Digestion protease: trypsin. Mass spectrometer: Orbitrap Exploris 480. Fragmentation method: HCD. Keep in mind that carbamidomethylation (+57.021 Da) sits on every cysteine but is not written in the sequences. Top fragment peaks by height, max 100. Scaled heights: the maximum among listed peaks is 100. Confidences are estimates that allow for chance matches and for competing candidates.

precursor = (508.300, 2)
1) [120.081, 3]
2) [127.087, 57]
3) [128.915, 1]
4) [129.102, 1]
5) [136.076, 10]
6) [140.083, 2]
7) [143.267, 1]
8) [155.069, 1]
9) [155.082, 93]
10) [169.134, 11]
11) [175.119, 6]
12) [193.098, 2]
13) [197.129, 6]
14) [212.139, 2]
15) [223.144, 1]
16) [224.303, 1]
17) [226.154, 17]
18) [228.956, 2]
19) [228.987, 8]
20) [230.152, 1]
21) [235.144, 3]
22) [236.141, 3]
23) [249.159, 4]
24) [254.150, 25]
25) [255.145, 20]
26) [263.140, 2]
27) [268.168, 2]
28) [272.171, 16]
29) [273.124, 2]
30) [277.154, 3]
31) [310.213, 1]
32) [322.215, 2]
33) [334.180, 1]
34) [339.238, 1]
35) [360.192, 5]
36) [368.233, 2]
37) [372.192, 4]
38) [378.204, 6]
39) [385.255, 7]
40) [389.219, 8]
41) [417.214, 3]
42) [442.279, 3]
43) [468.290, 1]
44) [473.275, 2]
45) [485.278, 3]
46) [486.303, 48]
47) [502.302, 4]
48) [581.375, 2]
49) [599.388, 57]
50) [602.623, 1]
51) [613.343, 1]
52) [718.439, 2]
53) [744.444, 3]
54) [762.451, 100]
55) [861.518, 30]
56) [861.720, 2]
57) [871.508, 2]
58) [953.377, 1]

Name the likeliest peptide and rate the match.
* GPVYLTLPR (99%)

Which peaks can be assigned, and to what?
762.451 → y6
155.082 → b2
599.388 → y5
127.087 → a2
486.303 → y4
861.518 → y7
254.150 → b3
255.145 → y2-NH3
226.154 → a3
272.171 → y2
169.134 → int. PV-CO
136.076 → Y immonium
389.219 → a4
385.255 → y3
175.119 → y1
197.129 → int. PV
378.204 → int. YLT
360.192 → int. PVY
249.159 → int. YL-CO
236.141 → b3-H2O
417.214 → b4
277.154 → int. YL
235.144 → y4-NH3++
263.140 → int. VY
581.375 → y5-H2O
368.233 → y3-NH3
473.275 → int. PVYL
468.290 → y4-H2O

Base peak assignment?
The ion y6 accounts for m/z 762.451: the last 6 residues (YLTLPR), charge 1+.